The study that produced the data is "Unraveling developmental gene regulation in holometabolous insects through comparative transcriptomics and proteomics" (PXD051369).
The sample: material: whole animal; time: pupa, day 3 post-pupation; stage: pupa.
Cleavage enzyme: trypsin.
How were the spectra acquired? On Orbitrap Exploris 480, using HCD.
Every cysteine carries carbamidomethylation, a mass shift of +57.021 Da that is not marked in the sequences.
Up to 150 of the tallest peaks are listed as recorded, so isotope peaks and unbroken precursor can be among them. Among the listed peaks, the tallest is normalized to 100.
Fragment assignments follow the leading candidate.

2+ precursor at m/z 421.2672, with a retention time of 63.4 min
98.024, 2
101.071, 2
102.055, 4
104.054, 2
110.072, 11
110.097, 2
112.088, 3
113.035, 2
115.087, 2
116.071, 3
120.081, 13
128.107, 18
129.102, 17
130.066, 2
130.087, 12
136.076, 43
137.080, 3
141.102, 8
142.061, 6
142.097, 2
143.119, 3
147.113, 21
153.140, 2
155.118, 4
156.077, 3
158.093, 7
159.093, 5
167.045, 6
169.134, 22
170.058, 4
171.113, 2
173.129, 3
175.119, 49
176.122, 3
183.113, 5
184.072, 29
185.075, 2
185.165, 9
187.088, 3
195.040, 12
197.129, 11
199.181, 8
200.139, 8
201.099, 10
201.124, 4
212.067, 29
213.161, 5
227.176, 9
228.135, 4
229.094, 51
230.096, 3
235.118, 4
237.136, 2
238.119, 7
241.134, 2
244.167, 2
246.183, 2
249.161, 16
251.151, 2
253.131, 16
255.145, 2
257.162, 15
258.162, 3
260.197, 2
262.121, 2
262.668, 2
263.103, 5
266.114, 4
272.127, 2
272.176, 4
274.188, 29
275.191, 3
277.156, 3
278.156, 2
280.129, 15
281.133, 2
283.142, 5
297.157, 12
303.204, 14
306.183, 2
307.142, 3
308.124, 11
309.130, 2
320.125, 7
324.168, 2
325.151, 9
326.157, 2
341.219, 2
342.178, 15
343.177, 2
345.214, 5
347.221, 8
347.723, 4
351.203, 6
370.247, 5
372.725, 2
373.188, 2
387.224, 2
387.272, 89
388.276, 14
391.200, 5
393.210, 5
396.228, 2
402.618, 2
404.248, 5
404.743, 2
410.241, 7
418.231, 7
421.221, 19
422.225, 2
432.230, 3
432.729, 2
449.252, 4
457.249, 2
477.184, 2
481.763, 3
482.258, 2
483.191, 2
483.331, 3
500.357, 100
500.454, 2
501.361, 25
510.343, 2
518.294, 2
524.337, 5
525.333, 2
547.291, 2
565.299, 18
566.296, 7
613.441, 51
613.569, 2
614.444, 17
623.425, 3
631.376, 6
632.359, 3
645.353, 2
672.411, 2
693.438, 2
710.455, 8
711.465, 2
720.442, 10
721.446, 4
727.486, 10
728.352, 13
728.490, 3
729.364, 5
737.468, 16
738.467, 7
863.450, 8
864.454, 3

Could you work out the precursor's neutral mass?
First m/z − 1.00728, then × 2: 840.520 Da.

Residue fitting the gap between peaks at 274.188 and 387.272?
The gap amounts to 113.084; the matching residue is leucine or isoleucine (L/I) at residue mass 113.084.

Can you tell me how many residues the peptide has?
7 residues in total.

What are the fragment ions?
m/z 500.357: y4
m/z 387.272: y3
m/z 229.094: b2
m/z 613.441: y5
m/z 175.119: y1
m/z 212.067: b2-NH3
m/z 274.188: y2
m/z 501.361: y4 iso1
m/z 614.444: y5 iso1
m/z 257.162: y2-NH3
m/z 342.178: b3
m/z 388.276: y3 iso1
m/z 201.099: a2
m/z 727.486: y6
m/z 185.165: int IV-CO
m/z 227.176: int LL
m/z 325.151: b3-NH3
m/z 710.455: y6-NH3
m/z 200.139: int NL-CO
m/z 199.181: int LL-CO
m/z 158.093: y1-NH3
m/z 370.247: y3-NH3
m/z 213.161: int IV
m/z 228.135: int NL
m/z 176.122: y1 iso1
m/z 275.191: y2 iso1
m/z 258.162: y2-NH3 iso1
m/z 483.331: y4-NH3
m/z 230.096: b2 iso1
m/z 728.490: y6 iso1
m/z 112.088: imm. R-NH3
m/z 711.465: y6-NH3 iso1
m/z 341.219: int NLL
m/z 326.157: b3-NH3 iso1
m/z 324.168: b3-H2O

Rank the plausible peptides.
NNLLIVR [very high]

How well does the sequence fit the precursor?
Calculation gives m/z 421.2663, hence an error of +2.0 ppm.